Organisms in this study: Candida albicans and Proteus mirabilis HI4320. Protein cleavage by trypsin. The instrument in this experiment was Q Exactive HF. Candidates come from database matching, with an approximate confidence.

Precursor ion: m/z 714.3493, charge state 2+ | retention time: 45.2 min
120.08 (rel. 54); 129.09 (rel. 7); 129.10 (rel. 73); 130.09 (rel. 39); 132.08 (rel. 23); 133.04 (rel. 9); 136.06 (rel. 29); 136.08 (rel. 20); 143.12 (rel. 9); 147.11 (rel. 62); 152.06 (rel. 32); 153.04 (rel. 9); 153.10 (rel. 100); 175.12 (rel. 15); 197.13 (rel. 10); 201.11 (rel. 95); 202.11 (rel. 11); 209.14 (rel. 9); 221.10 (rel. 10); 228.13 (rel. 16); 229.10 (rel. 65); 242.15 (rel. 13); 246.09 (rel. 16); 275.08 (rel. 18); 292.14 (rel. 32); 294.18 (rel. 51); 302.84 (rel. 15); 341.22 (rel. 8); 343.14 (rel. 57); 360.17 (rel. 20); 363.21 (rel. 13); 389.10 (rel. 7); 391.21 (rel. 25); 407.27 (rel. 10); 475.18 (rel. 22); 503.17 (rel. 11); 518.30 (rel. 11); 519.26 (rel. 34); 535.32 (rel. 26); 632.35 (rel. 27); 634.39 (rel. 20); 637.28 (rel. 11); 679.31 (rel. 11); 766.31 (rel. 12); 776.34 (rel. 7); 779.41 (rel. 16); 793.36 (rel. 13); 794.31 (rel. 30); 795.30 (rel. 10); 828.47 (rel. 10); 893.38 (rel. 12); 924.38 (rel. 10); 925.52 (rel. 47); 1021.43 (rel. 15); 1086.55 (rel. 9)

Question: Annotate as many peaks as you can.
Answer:
120.08  immonium F
129.10  y1-H2O
130.09  y1-NH3
133.04  immonium C(cam)
147.11  y1
201.11  a2
228.13  internal-VQ
229.10  b2
242.15  internal-QI
246.09  internal-MN
275.08  internal-NC(+57.02)
292.14  internal-PGH
294.18  y2
341.22  internal-VQI
343.14  b3
391.21  internal-PGHV
407.27  y3
475.18  a4
503.17  b4
518.30  y4-NH3
535.32  y4
632.35  internal-PGHVQI
634.39  y5
766.31  a7
794.31  b7
828.47  y7
893.38  b8
925.52  y8
1021.43  b9

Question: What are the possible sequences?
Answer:
* PMNC(+57.02)PGHVQIFK: secure

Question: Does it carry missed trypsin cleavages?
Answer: None present.

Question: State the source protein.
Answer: Threonine--tRNA ligase (thrS, B4ETK6, Proteus mirabilis), residues 331 to 342.

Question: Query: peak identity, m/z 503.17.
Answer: m/z 503.17 is identified as b4, representing the first 4 residues (PMNC), charge 1+.

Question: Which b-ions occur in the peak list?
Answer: b2, b3, b4, b7, b8 and b9.